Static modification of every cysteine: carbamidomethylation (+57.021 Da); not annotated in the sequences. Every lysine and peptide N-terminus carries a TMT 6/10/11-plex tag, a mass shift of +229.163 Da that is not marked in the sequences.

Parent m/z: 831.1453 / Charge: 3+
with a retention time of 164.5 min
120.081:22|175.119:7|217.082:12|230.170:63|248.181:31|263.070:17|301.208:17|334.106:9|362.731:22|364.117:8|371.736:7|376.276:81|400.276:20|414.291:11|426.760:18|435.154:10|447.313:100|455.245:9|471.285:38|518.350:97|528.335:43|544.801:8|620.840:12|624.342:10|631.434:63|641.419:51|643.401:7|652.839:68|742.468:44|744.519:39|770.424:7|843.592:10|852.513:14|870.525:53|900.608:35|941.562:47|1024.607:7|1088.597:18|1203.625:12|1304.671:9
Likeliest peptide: AVQLTQAM[Oxidation]DTSTVGVLLAAK
Match probability: 0.99
Precursor mass error: +0.3 ppm; Matched intensity: 75%; Cleavages seen: 17 of 19; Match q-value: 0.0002; Protein match: Protein transport protein Sec31A (SEC31A, O94979); Protein's organism: Homo sapiens; Order taken from the database: S11-V13
Ion assignments:
  376.28 y1 +K
  447.31 y2 +A
  518.35 y3 +A
  631.43 y4 +L
  744.52 y5 +L
  843.59 y6 +V
  900.61 y7 +G
  301.21 b1 +A
  400.28 b2 +V
  528.34 b3 +Q
  641.42 b4 +L
  742.47 b5 +T
  870.53 b6 +Q
  941.56 b7 +A
  1088.60 b8 +M[Oxidation]
  1203.63 b9 +D
  1304.67 b10 +T
  852.51 b6-H2O
  217.08 DT internal
  263.07 M[Oxidation]D internal
  334.11 AM[Oxidation]D internal
  364.12 M[Oxidation]DT internal
  435.15 AM[Oxidation]DT internal
  230.17 tag ion

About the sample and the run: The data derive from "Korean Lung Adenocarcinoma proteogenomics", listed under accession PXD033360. Sample from Homo sapiens. The sample: material: lung tissue; clinical group: never-smoker lung adenocarcinoma without EGFR or ALK alteration; extract: tryptic peptides, high-pH reversed-phase fraction, global proteome; fraction: 19. Enzyme: trypsin. These are HCD spectra acquired on Q Exactive.